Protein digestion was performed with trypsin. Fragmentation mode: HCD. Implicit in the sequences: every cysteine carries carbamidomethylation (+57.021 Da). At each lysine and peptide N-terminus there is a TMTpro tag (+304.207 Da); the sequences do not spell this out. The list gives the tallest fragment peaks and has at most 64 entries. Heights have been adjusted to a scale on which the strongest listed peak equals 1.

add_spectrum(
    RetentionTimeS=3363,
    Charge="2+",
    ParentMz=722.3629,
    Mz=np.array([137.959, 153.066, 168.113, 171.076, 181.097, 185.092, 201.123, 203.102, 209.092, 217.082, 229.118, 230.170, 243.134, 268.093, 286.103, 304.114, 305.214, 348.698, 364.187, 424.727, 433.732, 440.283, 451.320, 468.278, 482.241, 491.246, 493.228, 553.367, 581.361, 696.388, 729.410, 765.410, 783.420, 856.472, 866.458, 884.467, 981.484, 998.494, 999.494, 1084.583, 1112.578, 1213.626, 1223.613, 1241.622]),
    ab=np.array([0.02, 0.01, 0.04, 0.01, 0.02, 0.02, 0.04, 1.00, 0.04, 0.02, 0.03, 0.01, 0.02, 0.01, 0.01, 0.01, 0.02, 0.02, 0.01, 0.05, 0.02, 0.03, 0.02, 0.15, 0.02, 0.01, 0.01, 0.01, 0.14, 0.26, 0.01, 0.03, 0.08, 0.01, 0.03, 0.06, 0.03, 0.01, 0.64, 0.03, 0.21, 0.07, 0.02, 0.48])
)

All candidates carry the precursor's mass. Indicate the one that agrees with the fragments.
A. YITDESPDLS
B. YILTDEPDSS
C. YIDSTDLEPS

Candidate C, YIDSTDLEPS. b and y ion matches: 2 for A, 2 for B and 9 for C.

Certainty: confident
Fragment annotation: 203.102 -> y2; 468.278 -> b1; 581.361 -> b2; 696.388 -> b3; 783.420 -> b4; 884.467 -> b5; 999.494 -> b6; 1112.578 -> b7; 1241.622 -> b8; 185.092 -> y2-H2O; 765.410 -> b4-H2O; 866.458 -> b5-H2O; 981.484 -> b6-H2O; 1223.613 -> b8-H2O; 440.283 -> a1; 553.367 -> a2; 856.472 -> a5; 1084.583 -> a7; 1213.626 -> a8; 201.123 -> internal-ID-CO; 217.082 -> internal-TD; 229.118 -> internal-ID; 243.134 -> internal-LE; 286.103 -> internal-DST-H2O; 304.114 -> internal-DST; 305.214 -> intact tag